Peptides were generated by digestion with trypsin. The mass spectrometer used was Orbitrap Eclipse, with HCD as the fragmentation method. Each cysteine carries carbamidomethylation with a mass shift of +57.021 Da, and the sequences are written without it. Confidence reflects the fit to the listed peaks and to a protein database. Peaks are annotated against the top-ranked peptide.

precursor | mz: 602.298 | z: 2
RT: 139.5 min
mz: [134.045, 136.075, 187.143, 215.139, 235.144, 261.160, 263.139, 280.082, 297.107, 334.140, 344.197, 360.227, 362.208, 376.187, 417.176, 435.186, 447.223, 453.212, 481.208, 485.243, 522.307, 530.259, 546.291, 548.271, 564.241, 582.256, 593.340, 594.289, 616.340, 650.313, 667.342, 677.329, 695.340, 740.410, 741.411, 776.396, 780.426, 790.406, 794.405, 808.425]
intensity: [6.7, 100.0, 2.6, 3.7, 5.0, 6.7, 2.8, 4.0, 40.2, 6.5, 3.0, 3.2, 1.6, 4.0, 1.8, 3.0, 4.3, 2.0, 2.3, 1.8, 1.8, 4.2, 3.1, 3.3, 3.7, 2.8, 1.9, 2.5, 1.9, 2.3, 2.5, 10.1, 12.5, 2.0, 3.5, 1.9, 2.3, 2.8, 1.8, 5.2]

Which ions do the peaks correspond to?
134.045 [y1]; 136.075 [immonium Y]; 187.143 [a2]; 215.139 [b2]; 235.144 [internal-VY-CO]; 261.160 [internal-FL]; 263.139 [internal-VY]; 297.107 [y2]; 334.140 [internal-FAD]; 344.197 [b3-H2O]; 360.227 [internal-FLV]; 362.208 [b3]; 376.187 [internal-DFL]; 435.186 [internal-TFAD]; 447.223 [internal-ADFL]; 481.208 [internal-FADF]; 530.259 [b5-H2O]; 548.271 [b5]; 667.342 [a6]; 677.329 [b6-H2O]; 695.340 [b6]; 780.426 [a7]; 808.425 [b7]

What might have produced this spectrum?
ITFADFLVYD (99%)

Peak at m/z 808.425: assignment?
m/z 808.425 corresponds to b7, i.e. the first 7 residues (ITFADFL), charge 1+.

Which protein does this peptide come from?
Glutathione S-transferase Mu 4 (I79_024324, G3IKC3), residues 675 to 684; number of other genes with the same peptide: 4.

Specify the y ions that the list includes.
y1 and y2.

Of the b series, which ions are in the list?
b2, b3, b5, b6 and b7.